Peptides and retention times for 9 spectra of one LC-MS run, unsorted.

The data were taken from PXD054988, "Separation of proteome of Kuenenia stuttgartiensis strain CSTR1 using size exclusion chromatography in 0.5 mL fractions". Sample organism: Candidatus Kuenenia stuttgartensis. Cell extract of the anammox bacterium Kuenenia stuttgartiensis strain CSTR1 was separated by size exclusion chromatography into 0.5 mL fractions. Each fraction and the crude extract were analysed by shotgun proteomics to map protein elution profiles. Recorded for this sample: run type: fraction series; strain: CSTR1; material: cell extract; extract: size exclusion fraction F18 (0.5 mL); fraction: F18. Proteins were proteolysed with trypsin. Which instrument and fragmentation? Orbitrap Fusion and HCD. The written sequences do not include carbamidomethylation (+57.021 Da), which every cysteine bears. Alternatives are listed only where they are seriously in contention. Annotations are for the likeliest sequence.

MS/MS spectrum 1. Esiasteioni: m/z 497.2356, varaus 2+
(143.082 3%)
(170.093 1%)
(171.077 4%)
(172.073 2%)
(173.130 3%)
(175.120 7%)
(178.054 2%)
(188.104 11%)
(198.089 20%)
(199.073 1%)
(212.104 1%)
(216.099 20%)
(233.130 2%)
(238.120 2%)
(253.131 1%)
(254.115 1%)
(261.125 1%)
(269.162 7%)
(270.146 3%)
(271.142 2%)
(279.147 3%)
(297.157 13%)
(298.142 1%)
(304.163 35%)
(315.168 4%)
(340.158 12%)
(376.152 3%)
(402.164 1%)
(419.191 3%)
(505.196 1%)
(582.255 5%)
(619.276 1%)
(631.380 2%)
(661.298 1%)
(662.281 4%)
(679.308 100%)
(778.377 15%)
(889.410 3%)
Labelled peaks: 175.120 is y_1; 304.163 is y_2; 419.191 is y_3; 582.255 is y_4; 679.308 is y_5; 340.158 is y_5²⁺; 778.377 is y_6; 216.099 is b_2; 315.168 is b_3; 402.164 is y_3-NH3; 661.298 is y_5-H2O; 662.281 is y_5-NH3; 198.089 is b_2-H2O; 199.073 is b_2-NH3; 297.157 is b_3-H2O; 298.142 is b_3-NH3; 188.104 is a_2; 233.130 is internal PY-CO; 261.125 is internal PY; 376.152 is internal PYD; 505.196 is internal PYDE
Candidate sequences:
#1 NTVPYDER | 0.99
Elution time: 14.3 minutes

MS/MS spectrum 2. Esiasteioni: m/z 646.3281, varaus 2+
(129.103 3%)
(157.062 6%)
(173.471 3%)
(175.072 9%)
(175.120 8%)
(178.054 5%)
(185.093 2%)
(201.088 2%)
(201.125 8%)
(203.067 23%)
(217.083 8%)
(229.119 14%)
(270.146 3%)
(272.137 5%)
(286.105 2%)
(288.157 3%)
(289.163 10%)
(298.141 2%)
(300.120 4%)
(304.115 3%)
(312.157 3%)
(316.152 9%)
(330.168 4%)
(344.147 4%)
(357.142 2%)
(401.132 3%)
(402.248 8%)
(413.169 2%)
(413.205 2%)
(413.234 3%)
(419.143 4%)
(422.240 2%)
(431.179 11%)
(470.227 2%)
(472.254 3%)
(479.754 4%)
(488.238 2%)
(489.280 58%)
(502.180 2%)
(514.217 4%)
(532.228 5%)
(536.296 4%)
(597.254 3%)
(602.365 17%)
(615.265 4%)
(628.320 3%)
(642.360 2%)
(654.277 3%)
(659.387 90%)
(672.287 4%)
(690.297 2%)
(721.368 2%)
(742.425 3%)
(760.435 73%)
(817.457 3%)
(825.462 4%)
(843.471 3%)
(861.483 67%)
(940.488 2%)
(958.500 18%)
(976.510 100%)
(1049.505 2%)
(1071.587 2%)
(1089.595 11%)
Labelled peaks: 175.120 is y_1; 289.163 is y_2; 402.248 is y_3; 489.280 is y_4; 602.365 is y_5; 659.387 is y_6; 760.435 is y_7; 861.483 is y_8; 976.510 is y_9; 1089.595 is y_10; 203.067 is b_2; 316.152 is b_3; 431.179 is b_4; 532.228 is b_5; 690.297 is b_7; 272.137 is y_2-NH3; 472.254 is y_4-NH3; 642.360 is y_6-NH3; 742.425 is y_7-H2O; 843.471 is y_8-H2O; 422.240 is y_8-H2O²⁺; 958.500 is y_9-H2O; 479.754 is y_9-H2O²⁺; 1071.587 is y_10-H2O; 536.296 is y_10-H2O²⁺; 298.141 is b_3-H2O; 413.169 is b_4-H2O; 514.217 is b_5-H2O; 615.265 is b_6-H2O; 672.287 is b_7-H2O; 175.072 is a_2; 288.157 is a_3; 201.125 is internal IS; 217.083 is internal DT; 229.119 is internal DI; 312.157 is internal IDT-H2O; 330.168 is internal IDT; 344.147 is internal DID
Candidate sequences:
#1 SDIDTTGISINR | 0.99
Elution time: 20.8 minutes

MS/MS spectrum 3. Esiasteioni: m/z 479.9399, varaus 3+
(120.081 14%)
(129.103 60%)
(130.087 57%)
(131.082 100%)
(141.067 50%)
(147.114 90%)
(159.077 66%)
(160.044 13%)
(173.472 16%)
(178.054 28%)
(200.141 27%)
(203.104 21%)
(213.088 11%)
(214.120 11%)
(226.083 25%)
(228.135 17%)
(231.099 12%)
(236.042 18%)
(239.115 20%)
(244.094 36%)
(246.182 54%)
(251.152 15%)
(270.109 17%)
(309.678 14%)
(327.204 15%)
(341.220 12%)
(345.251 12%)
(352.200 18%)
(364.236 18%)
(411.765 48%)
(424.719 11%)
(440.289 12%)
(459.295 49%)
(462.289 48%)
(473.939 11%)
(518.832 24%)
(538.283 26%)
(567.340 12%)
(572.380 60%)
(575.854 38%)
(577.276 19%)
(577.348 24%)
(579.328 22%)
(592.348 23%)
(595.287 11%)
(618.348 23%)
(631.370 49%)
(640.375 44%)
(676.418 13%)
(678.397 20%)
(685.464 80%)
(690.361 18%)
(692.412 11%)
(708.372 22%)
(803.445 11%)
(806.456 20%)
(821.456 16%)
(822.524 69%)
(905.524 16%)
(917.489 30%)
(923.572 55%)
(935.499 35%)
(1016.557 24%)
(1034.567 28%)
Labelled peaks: 147.114 is y_1; 246.182 is y_2; 345.251 is y_3; 459.295 is y_4; 572.380 is y_5; 685.464 is y_6; 822.524 is y_7; 411.765 is y_7²⁺; 923.572 is y_8; 462.289 is y_8²⁺; 518.832 is y_9²⁺; 575.854 is y_10²⁺; 640.375 is y_11²⁺; 159.077 is b_2; 129.103 is y_1-H2O; 130.087 is y_1-NH3; 567.340 is y_10-NH3²⁺; 631.370 is y_11-H2O²⁺; 141.067 is b_2-H2O; 270.109 is b_3-H2O; 424.719 is b_8-H2O²⁺; 538.283 is b_10-H2O²⁺; 131.082 is a_2; 473.939 is prec-H2O³⁺; 200.141 is internal NL-CO; 203.104 is internal TE-CO; 213.088 is internal TE-H2O; 214.120 is internal NV; 226.083 is internal EN-H2O; 228.135 is internal NL; 231.099 is internal TE; 239.115 is internal TH; 244.094 is internal EN; 251.152 is internal HL; 327.204 is internal INV; 341.220 is internal LIN; 352.200 is internal LTH; 364.236 is internal HLI; 440.289 is internal LINV
Candidate sequences:
#1 GTENLTHLINVVK | 0.99
Elution time: 24.3 minutes

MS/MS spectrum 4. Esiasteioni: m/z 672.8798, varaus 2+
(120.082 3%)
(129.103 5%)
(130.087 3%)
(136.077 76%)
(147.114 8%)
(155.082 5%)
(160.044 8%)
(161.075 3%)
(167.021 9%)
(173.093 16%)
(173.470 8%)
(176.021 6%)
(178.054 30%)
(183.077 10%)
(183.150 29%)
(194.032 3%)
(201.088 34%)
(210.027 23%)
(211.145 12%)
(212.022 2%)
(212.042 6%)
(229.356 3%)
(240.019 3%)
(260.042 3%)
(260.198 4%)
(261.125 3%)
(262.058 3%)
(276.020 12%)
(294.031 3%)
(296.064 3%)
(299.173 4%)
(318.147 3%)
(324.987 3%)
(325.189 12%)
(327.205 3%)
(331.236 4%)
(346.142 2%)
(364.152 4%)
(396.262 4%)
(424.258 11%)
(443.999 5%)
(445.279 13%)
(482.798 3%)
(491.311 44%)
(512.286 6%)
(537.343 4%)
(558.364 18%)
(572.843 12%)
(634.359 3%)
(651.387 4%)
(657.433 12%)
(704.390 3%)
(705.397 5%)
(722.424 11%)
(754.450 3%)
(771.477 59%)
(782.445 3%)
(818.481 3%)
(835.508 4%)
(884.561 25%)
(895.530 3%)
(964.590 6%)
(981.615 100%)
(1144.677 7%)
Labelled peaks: 147.114 is y_1; 260.198 is y_2; 331.236 is y_3; 445.279 is y_4; 558.364 is y_5; 657.433 is y_6; 771.477 is y_7; 884.561 is y_8; 981.615 is y_9; 491.311 is y_9²⁺; 1144.677 is y_10; 572.843 is y_10²⁺; 201.088 is b_2; 364.152 is b_3; 129.103 is y_1-H2O; 130.087 is y_1-NH3; 754.450 is y_7-NH3; 964.590 is y_9-NH3; 482.798 is y_9-NH3²⁺; 183.077 is b_2-H2O; 346.142 is b_3-H2O; 173.093 is a_2; 183.150 is internal PI-CO; 211.145 is internal PI; 261.125 is internal YP; 299.173 is internal LNA; 325.189 is internal PIN; 327.205 is internal INV; 424.258 is internal PINV; 537.343 is internal PINVL; 651.387 is internal PINVLN; 136.077 is Y immonium
Candidate sequences:
#1 EAYPINVLNALK | 0.99
Elution time: 29.5 minutes

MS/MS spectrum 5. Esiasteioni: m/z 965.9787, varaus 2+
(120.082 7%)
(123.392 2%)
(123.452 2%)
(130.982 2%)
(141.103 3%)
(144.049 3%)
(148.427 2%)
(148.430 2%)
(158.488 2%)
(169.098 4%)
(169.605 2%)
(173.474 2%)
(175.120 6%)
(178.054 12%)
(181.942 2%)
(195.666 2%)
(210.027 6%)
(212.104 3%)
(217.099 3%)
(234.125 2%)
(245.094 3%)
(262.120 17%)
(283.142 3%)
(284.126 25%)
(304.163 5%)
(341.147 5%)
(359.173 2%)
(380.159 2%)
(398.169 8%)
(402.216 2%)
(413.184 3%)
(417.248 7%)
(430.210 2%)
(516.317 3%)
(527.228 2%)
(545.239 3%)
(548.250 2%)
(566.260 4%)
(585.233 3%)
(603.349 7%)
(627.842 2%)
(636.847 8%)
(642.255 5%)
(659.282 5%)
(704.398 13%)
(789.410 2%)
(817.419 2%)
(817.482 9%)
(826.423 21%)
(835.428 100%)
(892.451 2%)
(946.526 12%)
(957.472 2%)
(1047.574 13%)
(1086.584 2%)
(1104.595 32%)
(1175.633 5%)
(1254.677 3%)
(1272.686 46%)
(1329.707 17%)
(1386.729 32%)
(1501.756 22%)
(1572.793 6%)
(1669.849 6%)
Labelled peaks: 175.120 is y_1; 304.163 is y_2; 417.248 is y_3; 516.317 is y_4; 603.349 is y_5; 704.398 is y_6; 817.482 is y_7; 946.526 is y_8; 1047.574 is y_9; 1104.595 is y_10; 1175.633 is y_11; 1272.686 is y_12; 636.847 is y_12²⁺; 1329.707 is y_13; 1386.729 is y_14; 1501.756 is y_15; 1572.793 is y_16; 1669.849 is y_17; 835.428 is y_17²⁺; 892.451 is y_18²⁺; 262.120 is b_2; 359.173 is b_3; 430.210 is b_4; 545.239 is b_5; 659.282 is b_7; 1086.584 is y_10-H2O; 1254.677 is y_12-H2O; 627.842 is y_12-H2O²⁺; 826.423 is y_17-H2O²⁺; 245.094 is b_2-NH3; 413.184 is b_4-NH3; 527.228 is b_5-H2O; 585.233 is b_6-NH3; 642.255 is b_7-NH3; 234.125 is a_2; 402.216 is a_4; 957.472 is prec-NH3²⁺; 141.103 is internal PA-CO; 169.098 is internal PA; 212.104 is internal NP; 283.142 is internal NPA; 284.126 is internal PAD; 341.147 is internal PADG; 398.169 is internal NPAD; 120.082 is F immonium
Candidate sequences:
#1 FNPADGGPAGTEITSVIER | 0.99
Elution time: 27.0 minutes

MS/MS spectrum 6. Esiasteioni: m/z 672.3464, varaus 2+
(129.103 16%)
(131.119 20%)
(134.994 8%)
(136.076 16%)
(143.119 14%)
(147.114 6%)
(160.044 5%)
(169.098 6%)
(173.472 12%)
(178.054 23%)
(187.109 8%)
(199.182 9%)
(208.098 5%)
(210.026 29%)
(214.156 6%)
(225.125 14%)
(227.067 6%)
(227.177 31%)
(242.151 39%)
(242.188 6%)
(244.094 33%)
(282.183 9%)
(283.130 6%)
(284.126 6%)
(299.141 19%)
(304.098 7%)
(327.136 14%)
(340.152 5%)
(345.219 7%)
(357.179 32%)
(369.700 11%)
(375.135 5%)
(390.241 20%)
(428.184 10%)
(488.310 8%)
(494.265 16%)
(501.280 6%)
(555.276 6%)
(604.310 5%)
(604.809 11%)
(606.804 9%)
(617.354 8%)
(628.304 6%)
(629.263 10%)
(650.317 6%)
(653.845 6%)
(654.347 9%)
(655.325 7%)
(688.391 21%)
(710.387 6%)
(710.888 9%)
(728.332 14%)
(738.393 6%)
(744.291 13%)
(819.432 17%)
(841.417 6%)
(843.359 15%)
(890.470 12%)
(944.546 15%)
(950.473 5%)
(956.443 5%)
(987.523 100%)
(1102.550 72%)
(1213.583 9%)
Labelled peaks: 147.114 is y_1; 488.310 is y_4; 617.354 is y_5; 688.391 is y_6; 819.432 is y_7; 890.470 is y_8; 987.523 is y_9; 494.265 is y_9²⁺; 1102.550 is y_10; 242.151 is b_2; 357.179 is b_3; 129.103 is y_1-H2O; 242.188 is y_2-H2O; 1213.583 is y_11-NH3; 606.804 is y_11-H2O²⁺; 225.125 is b_2-NH3; 340.152 is b_3-NH3; 214.156 is a_2; 169.098 is internal PA; 244.094 is internal QD; 284.126 is internal DPA; 629.263 is internal PAMAEE
Candidate sequences:
#1 IQDPAMAEEVLK | 0.99
Elution time: 23.3 minutes

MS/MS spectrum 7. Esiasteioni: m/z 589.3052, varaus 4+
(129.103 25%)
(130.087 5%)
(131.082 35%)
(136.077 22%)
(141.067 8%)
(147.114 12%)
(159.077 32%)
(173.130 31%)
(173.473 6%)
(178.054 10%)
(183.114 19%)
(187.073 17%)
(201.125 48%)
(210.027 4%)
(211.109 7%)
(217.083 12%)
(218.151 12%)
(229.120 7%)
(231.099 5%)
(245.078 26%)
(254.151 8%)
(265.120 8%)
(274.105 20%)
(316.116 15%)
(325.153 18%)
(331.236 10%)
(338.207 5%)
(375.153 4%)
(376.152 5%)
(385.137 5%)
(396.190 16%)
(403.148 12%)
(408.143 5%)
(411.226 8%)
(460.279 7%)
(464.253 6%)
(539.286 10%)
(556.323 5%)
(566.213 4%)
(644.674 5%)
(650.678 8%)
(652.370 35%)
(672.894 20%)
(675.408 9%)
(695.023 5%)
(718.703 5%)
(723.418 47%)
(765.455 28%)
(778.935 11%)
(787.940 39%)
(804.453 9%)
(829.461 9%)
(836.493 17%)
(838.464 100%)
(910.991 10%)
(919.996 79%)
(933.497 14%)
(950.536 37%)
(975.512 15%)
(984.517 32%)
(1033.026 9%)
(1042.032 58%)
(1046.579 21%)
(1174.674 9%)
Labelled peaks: 147.114 is y_1; 218.151 is y_2; 331.236 is y_3; 460.279 is y_4; 675.408 is y_6; 338.207 is y_6²⁺; 804.453 is y_7; 933.497 is y_8; 1046.579 is y_9; 1174.674 is y_10; 672.894 is y_12²⁺; 723.418 is y_13²⁺; 787.940 is y_14²⁺; 838.464 is y_15²⁺; 919.996 is y_16²⁺; 984.517 is y_17²⁺; 1042.032 is y_18²⁺; 695.023 is y_18³⁺; 718.703 is y_19³⁺; 201.125 is b_2; 129.103 is y_1-H2O; 130.087 is y_1-NH3; 778.935 is y_14-H2O²⁺; 829.461 is y_15-H2O²⁺; 910.991 is y_16-H2O²⁺; 975.512 is y_17-H2O²⁺; 1033.026 is y_18-H2O²⁺; 183.114 is b_2-H2O; 254.151 is b_3-H2O; 173.130 is a_2; 131.082 is internal SA-CO; 141.067 is internal SA-H2O; 159.077 is internal SA; 187.073 is internal AD; 217.083 is internal ES; 231.099 is internal TE; 245.078 is internal DE; 265.120 is internal YT; 274.105 is internal SAD; 316.116 is internal ADE; 403.148 is internal SADE; 408.143 is internal DEY; 136.077 is Y immonium
Candidate sequences:
#1 ISADEYTETGLKLEESKEIAK | 0.99
Elution time: 22.0 minutes

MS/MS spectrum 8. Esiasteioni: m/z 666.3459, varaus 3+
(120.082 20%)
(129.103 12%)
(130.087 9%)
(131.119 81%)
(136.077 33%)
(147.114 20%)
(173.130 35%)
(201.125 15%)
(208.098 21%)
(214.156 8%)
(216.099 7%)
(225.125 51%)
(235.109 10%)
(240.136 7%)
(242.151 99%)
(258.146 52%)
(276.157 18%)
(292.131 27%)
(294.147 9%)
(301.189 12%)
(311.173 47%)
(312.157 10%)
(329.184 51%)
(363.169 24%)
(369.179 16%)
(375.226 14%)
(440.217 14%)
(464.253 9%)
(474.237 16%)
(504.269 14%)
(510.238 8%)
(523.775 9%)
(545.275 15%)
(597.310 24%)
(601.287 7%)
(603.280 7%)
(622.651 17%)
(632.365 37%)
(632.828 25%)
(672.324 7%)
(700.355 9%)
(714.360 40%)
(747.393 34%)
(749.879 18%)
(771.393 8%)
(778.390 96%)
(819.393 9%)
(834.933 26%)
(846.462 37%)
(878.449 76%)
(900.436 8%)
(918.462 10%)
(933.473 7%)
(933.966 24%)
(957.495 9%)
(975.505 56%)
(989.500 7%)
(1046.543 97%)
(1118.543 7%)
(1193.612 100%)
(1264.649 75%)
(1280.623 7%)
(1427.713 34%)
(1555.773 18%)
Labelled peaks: 147.114 is y_1; 276.157 is y_2; 375.226 is y_3; 504.269 is y_4; 632.365 is y_5; 747.393 is y_6; 846.462 is y_7; 975.505 is y_8; 1046.543 is y_9; 523.775 is y_9²⁺; 1193.612 is y_10; 597.310 is y_10²⁺; 1264.649 is y_11; 632.828 is y_11²⁺; 1427.713 is y_12; 714.360 is y_12²⁺; 749.879 is y_13²⁺; 1555.773 is y_14; 778.390 is y_14²⁺; 834.933 is y_15²⁺; 878.449 is y_16²⁺; 242.151 is b_2; 329.184 is b_3; 129.103 is y_1-H2O; 130.087 is y_1-NH3; 258.146 is y_2-H2O; 957.495 is y_8-H2O; 933.966 is y_17-NH3²⁺; 225.125 is b_2-NH3; 311.173 is b_3-H2O; 312.157 is b_3-NH3; 214.156 is a_2; 301.189 is a_3; 173.130 is internal SI-CO; 201.125 is internal SI; 216.099 is internal QS; 235.109 is internal AY; 292.131 is internal GAY; 363.169 is internal GAYA; 120.082 is F immonium; 136.077 is Y immonium
Candidate sequences:
#1 LQSIGAYAFAEVDKEVEK | 0.99
Elution time: 27.4 minutes

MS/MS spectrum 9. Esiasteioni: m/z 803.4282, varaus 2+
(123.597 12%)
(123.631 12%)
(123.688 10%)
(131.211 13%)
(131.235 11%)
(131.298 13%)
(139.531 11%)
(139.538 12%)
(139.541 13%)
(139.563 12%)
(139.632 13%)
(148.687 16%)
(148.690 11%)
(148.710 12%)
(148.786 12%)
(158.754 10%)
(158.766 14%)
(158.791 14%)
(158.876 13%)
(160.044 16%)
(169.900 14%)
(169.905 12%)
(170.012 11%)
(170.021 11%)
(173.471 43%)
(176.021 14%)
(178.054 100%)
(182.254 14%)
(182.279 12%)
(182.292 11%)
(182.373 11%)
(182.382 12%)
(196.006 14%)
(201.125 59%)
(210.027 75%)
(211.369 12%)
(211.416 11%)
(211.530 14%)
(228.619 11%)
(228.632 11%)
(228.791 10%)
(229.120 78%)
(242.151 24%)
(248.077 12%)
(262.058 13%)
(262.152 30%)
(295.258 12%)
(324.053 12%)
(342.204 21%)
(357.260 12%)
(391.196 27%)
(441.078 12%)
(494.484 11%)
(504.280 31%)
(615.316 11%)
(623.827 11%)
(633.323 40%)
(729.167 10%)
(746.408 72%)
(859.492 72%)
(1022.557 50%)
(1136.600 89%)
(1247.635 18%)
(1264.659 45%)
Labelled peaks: 262.152 is y_2; 391.196 is y_3; 504.280 is y_4; 633.323 is y_5; 746.408 is y_6; 859.492 is y_7; 1022.557 is y_8; 1136.600 is y_9; 1264.659 is y_10; 229.120 is b_2; 342.204 is b_3; 615.316 is y_5-H2O; 1247.635 is y_10-NH3; 623.827 is y_10-H2O²⁺; 201.125 is a_2; 242.151 is internal LQ
Candidate sequences:
#1 DLLQNYLLEIESR | 0.99
Elution time: 35.6 minutes